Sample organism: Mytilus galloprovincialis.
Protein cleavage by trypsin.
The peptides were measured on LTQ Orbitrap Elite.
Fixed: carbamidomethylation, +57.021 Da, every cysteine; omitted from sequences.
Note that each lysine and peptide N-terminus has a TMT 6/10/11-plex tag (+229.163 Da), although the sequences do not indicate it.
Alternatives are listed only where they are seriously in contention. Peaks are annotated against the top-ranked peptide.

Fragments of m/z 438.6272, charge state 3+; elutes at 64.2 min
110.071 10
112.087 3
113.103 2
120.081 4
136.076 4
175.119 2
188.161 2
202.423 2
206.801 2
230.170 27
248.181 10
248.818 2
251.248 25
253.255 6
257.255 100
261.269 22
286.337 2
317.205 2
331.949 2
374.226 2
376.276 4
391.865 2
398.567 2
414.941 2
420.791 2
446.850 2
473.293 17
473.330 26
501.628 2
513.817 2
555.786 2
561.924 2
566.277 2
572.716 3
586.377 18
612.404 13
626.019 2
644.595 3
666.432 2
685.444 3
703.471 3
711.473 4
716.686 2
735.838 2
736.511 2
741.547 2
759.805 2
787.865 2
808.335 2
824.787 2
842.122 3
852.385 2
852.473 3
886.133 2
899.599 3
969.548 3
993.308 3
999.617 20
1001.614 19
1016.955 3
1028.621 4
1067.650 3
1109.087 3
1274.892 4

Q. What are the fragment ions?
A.
y1 +K: 376.28
y2 +P: 473.33
b1 +S: 317.21
b2 +G: 374.23
b3 +V: 473.29
b4 +L: 586.38
b5 +V: 685.44
y3-NH3: 612.40
y4-NH3: 711.47
imm R-NH3: 112.09
cleaved tag: 230.17

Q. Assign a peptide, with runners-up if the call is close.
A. SGVLVRPK 99%

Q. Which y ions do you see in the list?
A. y1 and y2.